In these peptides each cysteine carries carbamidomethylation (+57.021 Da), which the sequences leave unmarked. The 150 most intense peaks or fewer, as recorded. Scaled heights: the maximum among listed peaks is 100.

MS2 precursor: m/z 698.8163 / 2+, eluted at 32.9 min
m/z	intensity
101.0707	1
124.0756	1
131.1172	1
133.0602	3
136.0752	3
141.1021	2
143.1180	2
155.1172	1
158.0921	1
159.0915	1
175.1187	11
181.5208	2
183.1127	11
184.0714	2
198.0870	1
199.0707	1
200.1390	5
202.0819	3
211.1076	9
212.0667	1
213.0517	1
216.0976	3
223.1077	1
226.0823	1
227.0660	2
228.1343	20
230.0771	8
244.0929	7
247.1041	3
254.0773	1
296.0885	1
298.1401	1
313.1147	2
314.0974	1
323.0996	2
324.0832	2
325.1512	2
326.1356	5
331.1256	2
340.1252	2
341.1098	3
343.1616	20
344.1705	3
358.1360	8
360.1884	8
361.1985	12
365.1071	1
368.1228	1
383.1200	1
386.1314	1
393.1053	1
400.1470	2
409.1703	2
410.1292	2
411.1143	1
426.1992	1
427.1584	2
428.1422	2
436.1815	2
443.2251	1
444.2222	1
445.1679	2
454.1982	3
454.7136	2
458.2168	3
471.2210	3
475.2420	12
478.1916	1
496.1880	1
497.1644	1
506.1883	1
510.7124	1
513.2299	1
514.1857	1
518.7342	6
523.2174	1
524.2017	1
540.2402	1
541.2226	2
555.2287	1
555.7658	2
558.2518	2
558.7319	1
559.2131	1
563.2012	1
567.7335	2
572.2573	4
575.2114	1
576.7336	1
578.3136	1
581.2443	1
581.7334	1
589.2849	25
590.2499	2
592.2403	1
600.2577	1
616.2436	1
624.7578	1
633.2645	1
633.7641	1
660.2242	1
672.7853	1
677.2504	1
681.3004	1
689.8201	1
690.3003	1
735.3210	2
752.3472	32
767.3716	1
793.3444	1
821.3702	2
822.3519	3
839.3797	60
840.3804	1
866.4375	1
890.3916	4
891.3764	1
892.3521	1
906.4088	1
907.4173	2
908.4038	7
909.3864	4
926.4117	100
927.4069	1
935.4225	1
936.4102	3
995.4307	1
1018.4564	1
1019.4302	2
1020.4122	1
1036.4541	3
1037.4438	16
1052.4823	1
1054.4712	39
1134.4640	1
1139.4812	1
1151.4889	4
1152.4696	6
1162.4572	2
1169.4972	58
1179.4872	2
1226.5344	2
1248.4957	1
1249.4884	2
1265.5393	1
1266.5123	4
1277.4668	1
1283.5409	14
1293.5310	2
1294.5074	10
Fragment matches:
- 175.1187: y1
- 361.1985: y2
- 475.2420: y3
- 589.2849: y4
- 752.3472: y5
- 839.3797: y6
- 926.4117: y7
- 1054.4712: y8
- 1169.4972: y9
- 1283.5409: y10
- 228.1343: b2
- 343.1616: b3
- 471.2210: b4
- 558.2518: b5
- 158.0921: y1-NH3
- 344.1705: y2-NH3
- 458.2168: y3-NH3
- 572.2573: y4-NH3
- 735.3210: y5-NH3
- 821.3702: y6-H2O
- 822.3519: y6-NH3
- 908.4038: y7-H2O
- 909.3864: y7-NH3
- 1036.4541: y8-H2O
- 1037.4438: y8-NH3
- 518.7342: y8-H2O(2+)
- 1151.4889: y9-H2O
- 1152.4696: y9-NH3
- 576.7336: y9-NH3(2+)
- 1265.5393: y10-H2O
- 1266.5123: y10-NH3
- 633.2645: y10-H2O(2+)
- 633.7641: y10-NH3(2+)
- 211.1076: b2-NH3
- 325.1512: b3-H2O
- 326.1356: b3-NH3
- 454.1982: b4-NH3
- 540.2402: b5-H2O
- 541.2226: b5-NH3
- 200.1390: a2
- 443.2251: a4
- 690.3003: prec-NH3(2+)
- 198.0870: int QS-H2O
- 202.0819: int ND-CO
- 216.0976: int QS
- 230.0771: int ND
- 244.0929: int DQ
- 313.1147: int DQS-H2O
- 331.1256: int DQS
- 358.1360: int NDQ
- 445.1679: int NDQS
- 101.0707: Imm-Q
- 136.0752: Imm-Y
- 159.0915: Imm-W
- 840.3804: y6 iso1
- 927.4069: y7 iso1
What it could be:
#1 INDQSSYNNWR, 99%
PTMs: none
Precursor error: +0.9 ppm
Explained intensity: 78%
Bond coverage: 10 of 10
Measured neutral mass: 1395.618 Da

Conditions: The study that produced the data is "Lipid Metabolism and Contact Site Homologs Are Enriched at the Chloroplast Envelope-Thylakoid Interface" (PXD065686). The sample comes from Lathyrus oleraceus. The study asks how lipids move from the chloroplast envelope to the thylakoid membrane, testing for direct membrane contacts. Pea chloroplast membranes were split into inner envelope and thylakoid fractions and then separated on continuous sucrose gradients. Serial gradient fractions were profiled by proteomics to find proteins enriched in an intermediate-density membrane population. Sample conditions: material: chloroplast membrane fraction; extract: sucrose gradient membrane fraction, in-gel tryptic digest. Protein digestion was performed with trypsin. Instrument | Orbitrap Eclipse.